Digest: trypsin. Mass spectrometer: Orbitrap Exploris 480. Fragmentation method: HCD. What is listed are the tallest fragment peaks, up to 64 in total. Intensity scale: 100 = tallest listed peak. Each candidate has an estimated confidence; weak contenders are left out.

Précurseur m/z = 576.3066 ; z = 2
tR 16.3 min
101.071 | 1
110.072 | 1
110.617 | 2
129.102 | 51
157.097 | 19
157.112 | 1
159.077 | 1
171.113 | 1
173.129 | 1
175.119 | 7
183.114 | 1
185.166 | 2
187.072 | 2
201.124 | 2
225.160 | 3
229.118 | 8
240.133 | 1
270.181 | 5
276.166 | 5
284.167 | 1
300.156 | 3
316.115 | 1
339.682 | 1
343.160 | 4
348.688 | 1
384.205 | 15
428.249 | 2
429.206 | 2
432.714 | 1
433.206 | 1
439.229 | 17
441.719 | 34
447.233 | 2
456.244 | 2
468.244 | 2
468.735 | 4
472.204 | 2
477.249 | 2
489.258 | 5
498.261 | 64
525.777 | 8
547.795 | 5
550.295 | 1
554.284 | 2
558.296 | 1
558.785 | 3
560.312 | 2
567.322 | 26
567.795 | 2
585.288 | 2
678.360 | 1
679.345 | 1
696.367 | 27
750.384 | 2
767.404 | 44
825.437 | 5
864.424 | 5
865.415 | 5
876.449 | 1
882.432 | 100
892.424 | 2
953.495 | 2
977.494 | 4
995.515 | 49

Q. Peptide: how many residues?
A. Residues: 10.

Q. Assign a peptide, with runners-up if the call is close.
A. GVIDAEKYTR
Assignment confidence: very strong, 99%

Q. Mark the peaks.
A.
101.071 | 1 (none)
110.072 | 1 (none)
110.617 | 2 (none)
129.102 | 51 (a(2))
157.097 | 19 (b(2))
157.112 | 1 (none)
159.077 | 1 (internal-DA-CO)
171.113 | 1 (none)
173.129 | 1 (none)
175.119 | 7 (y(1))
183.114 | 1 (none)
185.166 | 2 (none)
187.072 | 2 (internal-DA)
201.124 | 2 (internal-ID-CO)
225.160 | 3 (none)
229.118 | 8 (internal-ID)
240.133 | 1 (none)
270.181 | 5 (b(3))
276.166 | 5 (y(2))
284.167 | 1 (none)
300.156 | 3 (internal-IDA)
316.115 | 1 (internal-DAE)
339.682 | 1 (y(5)-H2O²⁺)
343.160 | 4 (none)
348.688 | 1 (y(5)²⁺)
384.205 | 15 (y(6)²⁺)
428.249 | 2 (a(5))
429.206 | 2 (none)
432.714 | 1 (y(7)-H2O²⁺)
433.206 | 1 (y(7)-NH3²⁺)
439.229 | 17 (y(3))
441.719 | 34 (y(7)²⁺)
447.233 | 2 (none)
456.244 | 2 (b(5))
468.244 | 2 (none)
468.735 | 4 (none)
472.204 | 2 (none)
477.249 | 2 (none)
489.258 | 5 (none)
498.261 | 64 (y(8)²⁺)
525.777 | 8 (none)
547.795 | 5 (y(9)²⁺)
550.295 | 1 (y(4)-NH3)
554.284 | 2 (none)
558.296 | 1 (none)
558.785 | 3 (none)
560.312 | 2 (none)
567.322 | 26 (y(4))
567.795 | 2 (parent-NH3²⁺)
585.288 | 2 (b(6))
678.360 | 1 (y(5)-H2O)
679.345 | 1 (y(5)-NH3)
696.367 | 27 (y(5))
750.384 | 2 (y(6)-NH3)
767.404 | 44 (y(6))
825.437 | 5 (none)
864.424 | 5 (y(7)-H2O)
865.415 | 5 (none)
876.449 | 1 (b(8))
882.432 | 100 (y(7))
892.424 | 2 (none)
953.495 | 2 (none)
977.494 | 4 (b(9))
995.515 | 49 (y(8))